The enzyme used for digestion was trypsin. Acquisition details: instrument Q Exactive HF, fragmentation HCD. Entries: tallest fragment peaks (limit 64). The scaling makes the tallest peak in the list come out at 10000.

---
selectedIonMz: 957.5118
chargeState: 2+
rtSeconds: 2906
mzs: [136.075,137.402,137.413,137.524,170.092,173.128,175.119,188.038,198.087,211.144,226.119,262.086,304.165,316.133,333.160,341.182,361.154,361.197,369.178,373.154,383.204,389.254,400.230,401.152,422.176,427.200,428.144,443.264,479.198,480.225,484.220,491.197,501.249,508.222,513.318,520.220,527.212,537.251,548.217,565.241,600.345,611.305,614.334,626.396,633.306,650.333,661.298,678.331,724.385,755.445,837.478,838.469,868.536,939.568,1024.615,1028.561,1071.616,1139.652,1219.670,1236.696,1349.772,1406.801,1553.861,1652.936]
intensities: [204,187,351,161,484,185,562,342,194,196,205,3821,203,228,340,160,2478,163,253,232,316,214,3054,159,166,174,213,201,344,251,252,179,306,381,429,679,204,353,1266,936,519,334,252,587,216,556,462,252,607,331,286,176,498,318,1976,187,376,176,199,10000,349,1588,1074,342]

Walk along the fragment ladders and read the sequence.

Since the precursor at m/z 957.5118 has charge 2+, its neutral mass is 1913.009 Da.

y series, read from the C-terminus, beginning at water plus a proton (19.018):
y1 175.119: +156.101 = R
y3 400.230: +225.111 = a mass that would fit P + Q
y4 513.318: +113.088 = L/I
y5 626.396: +113.078 = L/I
y6 755.445: +129.049 = E
y7 868.536: +113.091 = L/I
y9 1024.615: +156.079 = a mass that would fit G + V
y10 1139.652: +115.037 = D
y11 1236.696: +97.044 = P
y12 1349.772: +113.076 = L/I
y13 1406.801: +57.029 = G
y14 1553.861: +147.060 = F
y15 1652.936: +99.075 = V
Delta mass, final y ion to intact peptide (MH+): 261.08 = a mass that would fit C(+57.02) + T, or M(+15.99) + N

With a proton (1.007) as the starting point, the b ladder from the N-terminus reads:
b2 262.086: +261.079 = a mass that would fit C(+57.02) + T, or M(+15.99) + N
b3 361.154: +99.068 = V
b4 508.222: +147.068 = F
b5 565.241: +57.019 = G
b6 678.331: +113.090 = L/I

These singly charged ions give only part of the sequence: <261.079>VFGLPD<156.079>LELL<225.111>R. Read L as L or I.

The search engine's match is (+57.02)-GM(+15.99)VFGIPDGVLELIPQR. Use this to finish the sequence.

(+57.02)-GM(+15.99) weighs 261.078, for the gap of 261.079.
GV weighs 156.090, for the gap of 156.079.
PQ weighs 225.111, for the gap of 225.111.
Whole peptide: calculated 1913.008 Da, measured 1913.009.

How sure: 85%
Identified fragments: 175.119 y(1) | 198.087 b(2)-CH4SO | 211.144 internal-IP | 226.119 internal-PQ | 262.086 b(2) | 304.165 internal-VFG | 333.160 a(3) | 361.154 b(3) | 369.178 internal-PDGV | 383.204 y(3)-NH3 | 400.230 y(3) | 480.225 a(4) | 501.249 b(5)-CH4SO | 508.222 b(4) | 513.318 y(4) | 537.251 a(5) | 565.241 b(5) | 611.305 internal-PDGVLE | 614.334 b(6)-CH4SO | 626.396 y(5) | 650.333 a(6) | 678.331 b(6) | 755.445 y(6) | 868.536 y(7) | 1024.615 y(9) | 1139.652 y(10) | 1219.670 y(11)-NH3 | 1236.696 y(11) | 1349.772 y(12) | 1406.801 y(13) | 1553.861 y(14) | 1652.936 y(15)